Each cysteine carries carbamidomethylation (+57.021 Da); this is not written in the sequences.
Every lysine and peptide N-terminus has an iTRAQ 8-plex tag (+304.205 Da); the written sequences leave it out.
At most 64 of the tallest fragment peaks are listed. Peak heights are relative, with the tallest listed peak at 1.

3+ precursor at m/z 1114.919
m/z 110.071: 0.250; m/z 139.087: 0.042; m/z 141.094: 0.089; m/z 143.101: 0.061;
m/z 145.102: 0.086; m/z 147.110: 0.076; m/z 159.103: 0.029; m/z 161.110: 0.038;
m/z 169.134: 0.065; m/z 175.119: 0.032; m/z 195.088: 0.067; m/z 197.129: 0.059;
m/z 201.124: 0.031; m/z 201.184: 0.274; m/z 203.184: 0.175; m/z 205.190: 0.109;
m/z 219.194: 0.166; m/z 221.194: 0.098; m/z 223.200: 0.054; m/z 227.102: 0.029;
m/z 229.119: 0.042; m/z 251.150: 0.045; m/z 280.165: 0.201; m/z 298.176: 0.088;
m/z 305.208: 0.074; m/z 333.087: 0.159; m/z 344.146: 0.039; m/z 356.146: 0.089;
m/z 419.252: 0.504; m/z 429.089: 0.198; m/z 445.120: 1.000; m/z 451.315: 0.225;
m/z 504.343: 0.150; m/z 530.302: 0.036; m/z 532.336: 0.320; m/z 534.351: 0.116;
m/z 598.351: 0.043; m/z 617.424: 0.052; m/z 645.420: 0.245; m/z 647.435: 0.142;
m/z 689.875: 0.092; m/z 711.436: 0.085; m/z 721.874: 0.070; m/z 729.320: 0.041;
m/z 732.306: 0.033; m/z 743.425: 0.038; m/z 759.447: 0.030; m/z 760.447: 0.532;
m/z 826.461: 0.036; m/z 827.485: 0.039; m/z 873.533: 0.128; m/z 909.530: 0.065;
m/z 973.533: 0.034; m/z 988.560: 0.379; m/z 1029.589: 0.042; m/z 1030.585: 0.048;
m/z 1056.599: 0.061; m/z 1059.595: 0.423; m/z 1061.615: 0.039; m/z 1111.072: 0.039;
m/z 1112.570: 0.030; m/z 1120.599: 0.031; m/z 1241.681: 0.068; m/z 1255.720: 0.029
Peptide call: NLLDIDAPVTVCGDIHGQFFDLM(+15.99)K
Reliability: confident
Lower-ranked matches: none found
Modified residues: oxidation on M23
Elemental formula: C135[13C]14H236N36[15N]2O44S2
Theoretical neutral mass: 3341.7249 Da
Share of listed intensity explained: 62%
Protein match: Protein phosphatase 3 catalytic subunit alpha (Ppp3ca, P63329)
Position in protein: 77-100
Residues the ladder does not order: P8-V9, T10-I15, H16-Q18
Explained peaks:
m/z 110.07: imm H
m/z 169.13: internal-PV-CO
m/z 195.09: internal-HG
m/z 197.13: internal-PV
m/z 201.12: internal-VT
m/z 229.12: internal-LD
m/z 251.15: internal-IH
m/z 280.17: internal-PVT-H2O
m/z 298.18: internal-PVT
m/z 305.21: intact tag
m/z 333.09: internal-CGD
m/z 344.15: internal-DID
m/z 419.25: b1+
m/z 451.32: y1+
m/z 504.34: a2+
m/z 532.34: b2+
m/z 534.35: y2-CH4SO+
m/z 598.35: y2+
m/z 617.42: a3+
m/z 645.42: b3+
m/z 647.44: y3-CH4SO+
m/z 689.88: y9-CH4SO++
m/z 711.44: y3+
m/z 721.87: y9++
m/z 743.43: b4-NH3+
m/z 760.45: b4+
m/z 826.46: y4+
m/z 873.53: b5+
m/z 909.53: y5-CH4SO+
m/z 973.53: y5+
m/z 988.56: b6+
m/z 1056.60: y6-CH4SO+
m/z 1059.60: b7+
m/z 1120.60: y6+
m/z 1241.68: y8-CH4SO+
m/z 1255.72: b9+

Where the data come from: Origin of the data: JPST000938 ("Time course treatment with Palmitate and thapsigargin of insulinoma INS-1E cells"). Sampled organism(s): Rattus rattus. Recorded for this sample: material: INS-1E insulinoma cells; strain: INS-1E. Digested with trypsin. The spectra come from LTQ Orbitrap Velos, and fragmentation was by HCD.